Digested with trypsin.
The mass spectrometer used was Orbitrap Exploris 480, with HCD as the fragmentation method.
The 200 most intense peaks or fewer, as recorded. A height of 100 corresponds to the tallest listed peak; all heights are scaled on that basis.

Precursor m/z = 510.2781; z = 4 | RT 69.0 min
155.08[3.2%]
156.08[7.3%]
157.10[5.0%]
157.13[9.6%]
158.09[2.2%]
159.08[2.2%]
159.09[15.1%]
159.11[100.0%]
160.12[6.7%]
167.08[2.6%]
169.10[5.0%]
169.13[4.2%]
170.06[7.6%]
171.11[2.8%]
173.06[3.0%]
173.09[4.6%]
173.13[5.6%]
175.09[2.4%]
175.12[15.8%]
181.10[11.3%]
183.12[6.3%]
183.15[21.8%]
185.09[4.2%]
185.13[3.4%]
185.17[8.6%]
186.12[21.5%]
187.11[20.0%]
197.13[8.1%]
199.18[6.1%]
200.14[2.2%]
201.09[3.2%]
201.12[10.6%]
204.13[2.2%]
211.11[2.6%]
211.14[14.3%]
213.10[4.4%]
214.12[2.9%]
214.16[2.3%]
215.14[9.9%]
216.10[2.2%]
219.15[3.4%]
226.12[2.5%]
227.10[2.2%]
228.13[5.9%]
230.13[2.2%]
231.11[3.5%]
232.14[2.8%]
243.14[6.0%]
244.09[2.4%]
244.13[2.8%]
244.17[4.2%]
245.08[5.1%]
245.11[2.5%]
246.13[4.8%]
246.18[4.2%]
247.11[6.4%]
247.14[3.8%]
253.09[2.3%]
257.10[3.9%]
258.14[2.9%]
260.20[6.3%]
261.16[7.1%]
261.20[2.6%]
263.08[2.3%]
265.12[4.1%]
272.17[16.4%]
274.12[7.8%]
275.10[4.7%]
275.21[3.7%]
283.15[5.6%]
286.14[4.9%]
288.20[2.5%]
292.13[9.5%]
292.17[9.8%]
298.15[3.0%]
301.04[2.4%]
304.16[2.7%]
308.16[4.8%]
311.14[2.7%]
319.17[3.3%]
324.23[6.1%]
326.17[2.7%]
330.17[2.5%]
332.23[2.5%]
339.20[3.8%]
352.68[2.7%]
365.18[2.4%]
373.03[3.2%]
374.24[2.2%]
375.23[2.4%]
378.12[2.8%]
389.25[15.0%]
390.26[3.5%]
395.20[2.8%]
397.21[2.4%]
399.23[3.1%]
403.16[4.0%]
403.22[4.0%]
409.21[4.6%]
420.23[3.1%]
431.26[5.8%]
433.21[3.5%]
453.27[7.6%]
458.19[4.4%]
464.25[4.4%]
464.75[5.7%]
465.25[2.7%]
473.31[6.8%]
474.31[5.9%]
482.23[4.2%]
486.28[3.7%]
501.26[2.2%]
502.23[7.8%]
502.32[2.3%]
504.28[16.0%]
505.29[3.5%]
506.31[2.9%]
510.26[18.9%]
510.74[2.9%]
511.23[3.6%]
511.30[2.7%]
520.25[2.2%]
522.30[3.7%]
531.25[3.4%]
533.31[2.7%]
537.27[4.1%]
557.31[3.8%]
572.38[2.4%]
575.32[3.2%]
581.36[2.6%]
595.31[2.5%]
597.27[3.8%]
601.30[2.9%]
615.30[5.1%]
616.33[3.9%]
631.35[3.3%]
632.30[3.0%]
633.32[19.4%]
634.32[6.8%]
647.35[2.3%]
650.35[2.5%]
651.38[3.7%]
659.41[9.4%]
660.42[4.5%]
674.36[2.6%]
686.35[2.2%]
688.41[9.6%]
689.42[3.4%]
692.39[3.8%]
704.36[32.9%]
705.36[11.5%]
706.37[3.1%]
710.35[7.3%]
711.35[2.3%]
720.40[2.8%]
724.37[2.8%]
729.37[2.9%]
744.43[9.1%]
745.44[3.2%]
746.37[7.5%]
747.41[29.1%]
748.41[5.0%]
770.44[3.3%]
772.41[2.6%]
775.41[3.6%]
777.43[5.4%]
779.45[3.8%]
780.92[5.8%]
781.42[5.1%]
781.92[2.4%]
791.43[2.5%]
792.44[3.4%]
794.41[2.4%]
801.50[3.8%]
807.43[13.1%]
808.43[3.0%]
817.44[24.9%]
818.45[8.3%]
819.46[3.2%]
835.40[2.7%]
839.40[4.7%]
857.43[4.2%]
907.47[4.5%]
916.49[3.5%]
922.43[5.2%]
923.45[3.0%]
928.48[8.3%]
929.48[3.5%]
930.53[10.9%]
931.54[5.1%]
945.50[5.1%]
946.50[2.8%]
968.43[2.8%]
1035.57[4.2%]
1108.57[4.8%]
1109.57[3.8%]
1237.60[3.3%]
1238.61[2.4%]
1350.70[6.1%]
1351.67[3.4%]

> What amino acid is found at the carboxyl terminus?
K (lysine).

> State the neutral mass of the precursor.
2037.083 Da, from (m/z − 1.00728) × 4.

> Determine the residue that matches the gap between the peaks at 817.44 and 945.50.
They sit 128.06 apart, and that matches glutamine (Q) (residue mass 128.06).

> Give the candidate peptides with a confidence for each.
SVYKPILEYQLAEDGGKK
Confidence: 99%

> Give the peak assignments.
159.11 → a2
160.12 → a2 M+1
169.10 → b2-H2O
187.11 → b2
244.13 → y5-NH3²⁺
275.21 → y2
308.16 → y6-H2O²⁺
324.23 → internal PIL
332.23 → y3
352.68 → y7²⁺
389.25 → y4
390.26 → y4 M+1
453.27 → internal PILE
464.25 → y9-H2O²⁺
464.75 → y9-NH3²⁺
465.25 → y9-NH3²⁺ M+1
504.28 → y5
557.31 → b5-H2O
575.32 → b5
633.32 → y6
634.32 → y6 M+1
686.35 → y7-H2O
688.41 → b6
704.36 → y7
705.36 → y7 M+1
706.37 → y7 M+2
772.41 → y14-NH3²⁺
780.92 → y14²⁺
781.42 → y14²⁺ M+1
781.92 → y14²⁺ M+2
801.50 → b7
817.44 → y8
818.45 → y8 M+1
928.48 → y9-NH3
929.48 → y9-NH3 M+1
930.53 → b8
931.54 → b8 M+1
945.50 → y9
946.50 → y9 M+1
1108.57 → y10
1237.60 → y11
1238.61 → y11 M+1
1350.70 → y12